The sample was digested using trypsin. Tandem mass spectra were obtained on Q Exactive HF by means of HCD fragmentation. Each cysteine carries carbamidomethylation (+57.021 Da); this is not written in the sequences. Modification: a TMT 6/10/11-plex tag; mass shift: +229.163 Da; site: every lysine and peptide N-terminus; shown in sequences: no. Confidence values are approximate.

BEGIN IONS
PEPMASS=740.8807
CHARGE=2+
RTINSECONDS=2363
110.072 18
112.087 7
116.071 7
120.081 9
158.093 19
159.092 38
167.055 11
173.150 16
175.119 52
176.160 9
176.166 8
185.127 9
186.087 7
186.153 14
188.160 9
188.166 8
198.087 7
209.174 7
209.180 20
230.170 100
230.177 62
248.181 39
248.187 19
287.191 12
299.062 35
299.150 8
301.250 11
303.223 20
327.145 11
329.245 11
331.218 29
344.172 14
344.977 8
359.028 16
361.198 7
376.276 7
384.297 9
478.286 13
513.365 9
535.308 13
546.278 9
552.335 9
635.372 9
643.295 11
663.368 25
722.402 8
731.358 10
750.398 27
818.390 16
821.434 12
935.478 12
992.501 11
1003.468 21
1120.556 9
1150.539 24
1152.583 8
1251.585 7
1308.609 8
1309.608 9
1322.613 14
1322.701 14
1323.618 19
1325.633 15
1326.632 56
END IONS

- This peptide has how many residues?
  Peptide length = 11 residues.

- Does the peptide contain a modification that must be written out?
  The answer is no.

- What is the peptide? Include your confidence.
  TFGQSANGQWR - very strong, 99%

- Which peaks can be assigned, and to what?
  whole tag = 230.17, y1 = 175.12, Imm-W = 159.09, b1 = 331.22, b5 = 750.40, b4 = 663.37, y10 = 1150.54, y9 = 1003.47, a1 = 303.22, y1-NH3 = 158.09, y7 = 818.39, y2-NH3 = 344.17, b3 = 535.31, b2 = 478.29, b6 = 821.43, b7 = 935.48, b8 = 992.50, y5-NH3 = 643.30, y6 = 731.36, Imm-F = 120.08, y4 = 546.28, a4 = 635.37, b9 = 1120.56, a5 = 722.40, y2 = 361.20, Imm-R-NH3 = 112.09

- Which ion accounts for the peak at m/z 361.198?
  m/z 361.198 is y2: the last 2 residues (WR), charge 1+.

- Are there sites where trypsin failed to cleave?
  No site was missed.